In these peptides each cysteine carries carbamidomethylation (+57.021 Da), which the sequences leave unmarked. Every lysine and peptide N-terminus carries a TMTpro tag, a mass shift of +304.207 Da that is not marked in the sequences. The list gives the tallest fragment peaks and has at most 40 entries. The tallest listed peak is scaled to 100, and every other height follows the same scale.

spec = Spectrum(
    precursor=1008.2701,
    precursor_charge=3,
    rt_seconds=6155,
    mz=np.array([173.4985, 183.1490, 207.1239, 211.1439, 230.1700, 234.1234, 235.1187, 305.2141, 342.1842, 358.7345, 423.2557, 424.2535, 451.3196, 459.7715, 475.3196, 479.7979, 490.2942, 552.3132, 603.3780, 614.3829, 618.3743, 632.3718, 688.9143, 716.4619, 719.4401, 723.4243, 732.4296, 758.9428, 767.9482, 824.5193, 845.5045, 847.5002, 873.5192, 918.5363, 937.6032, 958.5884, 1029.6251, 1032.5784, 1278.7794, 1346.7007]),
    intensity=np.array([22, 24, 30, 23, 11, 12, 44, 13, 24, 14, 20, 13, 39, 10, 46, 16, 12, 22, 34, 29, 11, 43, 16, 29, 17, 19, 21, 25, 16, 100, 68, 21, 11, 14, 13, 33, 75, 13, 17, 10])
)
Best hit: ANLLEIAPHLSAPLPIMLPLYK, probability 99%
Mods: only the fixed ones
Precursor error: -2.2 ppm
Explained intensity: 73%
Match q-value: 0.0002
Observed mass: 3021.788 Da
Fragment assignments: 183.1490 -> internal PL-28, 207.1239 -> internal PH-28, 211.1439 -> internal PL, 235.1187 -> internal PH, 305.2141 -> whole tag, 342.1842 -> internal PIM, 451.3196 -> y1, 490.2942 -> b2, 603.3780 -> b3, 614.3829 -> y2, 632.3718 -> b9^2+, 688.9143 -> b10^2+, 716.4619 -> b4, 723.4243 -> b11-18^2+, 732.4296 -> b11^2+, 758.9428 -> b12-18^2+, 767.9482 -> b12^2+, 824.5193 -> y4, 845.5045 -> b5, 937.6032 -> y5, 958.5884 -> b6, 1029.6251 -> b7, 1278.7794 -> y8

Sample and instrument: Species of origin: Rattus norvegicus. Experimental condition: material: whole brain. Proteolysis: trypsin. Fragmentation was carried out by HCD, with Orbitrap Fusion as the instrument.